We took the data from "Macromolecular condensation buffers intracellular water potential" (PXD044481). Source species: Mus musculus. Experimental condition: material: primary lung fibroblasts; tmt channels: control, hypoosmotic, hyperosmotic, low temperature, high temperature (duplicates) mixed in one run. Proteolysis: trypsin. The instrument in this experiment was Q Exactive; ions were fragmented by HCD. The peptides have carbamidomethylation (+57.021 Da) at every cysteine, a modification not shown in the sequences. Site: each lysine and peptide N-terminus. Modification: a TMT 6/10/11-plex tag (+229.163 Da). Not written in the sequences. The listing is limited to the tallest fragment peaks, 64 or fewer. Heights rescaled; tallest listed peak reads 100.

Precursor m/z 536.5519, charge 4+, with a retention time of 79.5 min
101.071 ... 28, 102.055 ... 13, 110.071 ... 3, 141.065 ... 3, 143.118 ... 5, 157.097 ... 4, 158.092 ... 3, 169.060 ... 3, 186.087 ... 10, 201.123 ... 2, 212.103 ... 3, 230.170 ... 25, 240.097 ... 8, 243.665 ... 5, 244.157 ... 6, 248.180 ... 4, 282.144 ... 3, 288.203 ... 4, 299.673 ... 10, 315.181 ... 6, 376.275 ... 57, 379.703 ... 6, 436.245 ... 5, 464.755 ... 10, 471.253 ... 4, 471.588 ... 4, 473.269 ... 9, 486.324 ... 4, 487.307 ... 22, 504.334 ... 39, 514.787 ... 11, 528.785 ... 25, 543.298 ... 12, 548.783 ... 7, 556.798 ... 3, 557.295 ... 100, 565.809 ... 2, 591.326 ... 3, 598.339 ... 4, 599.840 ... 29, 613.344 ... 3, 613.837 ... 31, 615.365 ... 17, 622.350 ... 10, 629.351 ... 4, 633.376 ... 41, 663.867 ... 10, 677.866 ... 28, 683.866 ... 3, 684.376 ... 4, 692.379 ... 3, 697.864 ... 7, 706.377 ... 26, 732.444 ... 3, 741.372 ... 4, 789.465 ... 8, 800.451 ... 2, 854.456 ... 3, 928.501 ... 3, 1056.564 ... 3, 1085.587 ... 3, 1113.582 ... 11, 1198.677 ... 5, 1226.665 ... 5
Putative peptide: QRDELGQGLQGVEQK
Confidence: almost certain
Elemental formula: C85[13C]8H157N25[15N]2O30; Monoisotopic mass: 2142.1799 Da; Explained intensity: 81%; Bonds covered: 12 of 14; Taxon: Mus musculus; Stretches of unproven order: Q1-D3
Fragment matches: y1 = 376.28, y2 = 504.33, y3 = 633.38, y4 = 732.44, y5 = 789.47, b3 = 629.35, b3 2+ = 315.18, b4 2+ = 379.70, b5 2+ = 436.25, b6 = 928.50, b6 2+ = 464.76, b7 = 1056.56, b7 2+ = 528.79, b8 = 1113.58, b8 2+ = 557.30, b9 = 1226.67, b9 2+ = 613.84, b10 2+ = 677.87, b11 2+ = 706.38, y2-H2O = 486.32, y2-NH3 = 487.31, y2-NH3 2+ = 244.16, y3-H2O = 615.37, y9-NH3 2+ = 599.84, b4-NH3 = 741.37, b5-NH3 = 854.46, b8-NH3 2+ = 548.78, b11-NH3 2+ = 697.86, a8 = 1085.59, a9 = 1198.68, internal GV = 157.10, internal GQ-CO = 158.09, internal GQ = 186.09, imm. Q = 101.07, imm. E = 102.06, tag ion = 230.17